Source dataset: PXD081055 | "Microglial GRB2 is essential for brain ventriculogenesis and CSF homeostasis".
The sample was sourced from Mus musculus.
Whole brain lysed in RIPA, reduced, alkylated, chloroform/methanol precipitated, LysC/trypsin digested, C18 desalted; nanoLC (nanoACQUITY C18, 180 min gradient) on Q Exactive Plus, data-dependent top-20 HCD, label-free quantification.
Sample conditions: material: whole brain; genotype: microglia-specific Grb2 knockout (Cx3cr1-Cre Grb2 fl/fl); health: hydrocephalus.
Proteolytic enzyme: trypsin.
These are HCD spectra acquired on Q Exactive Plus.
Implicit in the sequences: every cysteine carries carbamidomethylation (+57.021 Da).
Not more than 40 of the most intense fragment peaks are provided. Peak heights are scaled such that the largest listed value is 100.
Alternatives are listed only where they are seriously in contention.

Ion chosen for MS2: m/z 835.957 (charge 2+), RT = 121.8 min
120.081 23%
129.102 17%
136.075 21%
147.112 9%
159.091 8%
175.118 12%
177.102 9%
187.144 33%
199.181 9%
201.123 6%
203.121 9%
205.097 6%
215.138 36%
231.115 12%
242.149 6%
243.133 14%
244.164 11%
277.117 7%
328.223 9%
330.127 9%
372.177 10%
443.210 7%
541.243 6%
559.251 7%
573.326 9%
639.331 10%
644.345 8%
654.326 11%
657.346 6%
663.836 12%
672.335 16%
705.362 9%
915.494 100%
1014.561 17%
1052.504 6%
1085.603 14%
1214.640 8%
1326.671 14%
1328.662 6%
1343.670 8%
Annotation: 147.112 (y1 +K), 244.164 (y2 +P), 705.362 (y6), 915.494 (y8 +PL), 1014.561 (y9 +V), 1085.603 (y10 +A), 1214.640 (y11 +E), 1343.670 (y12 +E), 672.335 (y12++), 215.138 (b2 +TL), 328.223 (b3 +L), 657.346 (b6 +EEA), 129.102 (y1-H2O), 1326.671 (y12-NH3), 663.836 (y12-NH3++), 639.331 (b6-H2O), 187.144 (a2), 201.123 (int LS), 243.133 (int LE), 330.127 (int EEA), 372.177 (int LEE), 443.210 (int LEEA), 559.251 (int PLSCT)
Peptide: TLLEEAVPLSCTLPK
Reliability: almost certain
Modifications: only the fixed ones | Formula: C74H127N17O24S | Intensity explained: 70% | Backbone bonds with an ion: 9 of 14 | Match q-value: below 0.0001 | Source protein: CAP-Gly domain-containing linker protein 3 (Clip3, B9EHT4) | Protein positions: 260-274 | Protein's organism: Mus musculus | Measured neutral mass: 1669.899 Da